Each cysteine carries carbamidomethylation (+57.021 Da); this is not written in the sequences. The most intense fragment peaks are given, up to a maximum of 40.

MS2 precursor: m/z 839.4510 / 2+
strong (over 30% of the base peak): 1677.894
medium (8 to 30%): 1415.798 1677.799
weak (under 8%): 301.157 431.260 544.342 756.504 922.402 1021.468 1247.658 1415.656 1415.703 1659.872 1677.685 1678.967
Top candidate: FDYRPQDVILLNGK - 90%
Calculated mass: 1676.8886 Da
Precursor mass error: -0.7 ppm
Share of listed intensity explained: 82%
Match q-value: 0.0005
Order taken from the database: F1-D2, Y3-D7, L11-K14
Matched peaks:
| m/z | ion |
|---|---|
| 431.260 | y4 |
| 544.342 | y5 |
| 756.504 | y7 |
| 1415.798 | y12 |
| 922.402 | b7 |
| 1021.468 | b8 |
| 1247.658 | b10 |
| 1677.894 | precursor |

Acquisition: Protease: trypsin. Setup: autoflex, CID.